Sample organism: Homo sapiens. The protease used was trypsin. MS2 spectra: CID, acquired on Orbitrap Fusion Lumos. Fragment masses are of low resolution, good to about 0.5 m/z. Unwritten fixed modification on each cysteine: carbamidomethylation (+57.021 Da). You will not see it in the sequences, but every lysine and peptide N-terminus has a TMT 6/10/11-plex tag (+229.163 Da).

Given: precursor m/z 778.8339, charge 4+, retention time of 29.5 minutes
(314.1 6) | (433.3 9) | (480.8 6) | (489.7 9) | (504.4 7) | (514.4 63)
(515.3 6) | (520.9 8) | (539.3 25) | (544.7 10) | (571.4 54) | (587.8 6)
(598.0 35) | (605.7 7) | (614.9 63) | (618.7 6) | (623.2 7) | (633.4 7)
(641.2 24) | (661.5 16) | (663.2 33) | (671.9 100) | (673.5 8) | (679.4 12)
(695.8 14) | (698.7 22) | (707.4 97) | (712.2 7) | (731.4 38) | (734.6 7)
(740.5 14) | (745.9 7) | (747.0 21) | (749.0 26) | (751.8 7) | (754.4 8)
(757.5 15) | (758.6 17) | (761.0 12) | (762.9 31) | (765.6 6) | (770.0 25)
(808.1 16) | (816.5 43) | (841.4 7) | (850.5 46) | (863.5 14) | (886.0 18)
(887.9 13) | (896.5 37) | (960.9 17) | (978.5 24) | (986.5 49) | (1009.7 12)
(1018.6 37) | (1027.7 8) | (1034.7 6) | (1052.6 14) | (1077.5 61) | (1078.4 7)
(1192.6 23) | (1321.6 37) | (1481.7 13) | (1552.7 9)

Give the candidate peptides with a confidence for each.
GADCTEDVDECAM(ox)ANSNPCEHAGK
How sure: 99%
Other candidates: none found

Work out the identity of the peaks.
433.3 y2, 489.7 b7(2+), 504.4 y3, 514.4 y7(2+), 544.7 y13(3+), 571.4 y8(2+), 598.0 y14(3+), 614.9 y9(2+), 633.4 b4, 641.2 y15(3+) or y4, 661.5 b10(2+), 671.9 y10(2+), 679.4 y16(3+), 707.4 y11(2+), 734.6 b5, 816.5 y13(2+), 841.4 b13-H2O(2+), 850.5 b13(2+), 863.5 b6, 886.0 b14(2+), 896.5 y14(2+), 960.9 y15(2+), 978.5 b7, 986.5 b16(2+), 1009.7 y16-H2O(2+) or y7-H2O, 1018.6 y16(2+), 1027.7 y7, 1034.7 b17-H2O(2+), 1077.5 b8, 1078.4 b8 iso1, 1192.6 b9, 1321.6 b10, 1481.7 b11, 1552.7 b12

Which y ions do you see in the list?
y2, y3, y7, y8, y9, y10, y11, y13, y14, y15 and y16.

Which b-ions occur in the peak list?
b4, b5, b6, b7, b8, b9, b10, b11, b12, b13, b14 and b16.

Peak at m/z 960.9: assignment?
The ion at m/z 960.9 is y15(2+), corresponding to the last 15 residues (ECAMANSNPCEHAGK), charge 2+.

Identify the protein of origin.
Neurogenic locus notch homolog protein 2 (NOTCH2, Q04721), residues 409 to 432.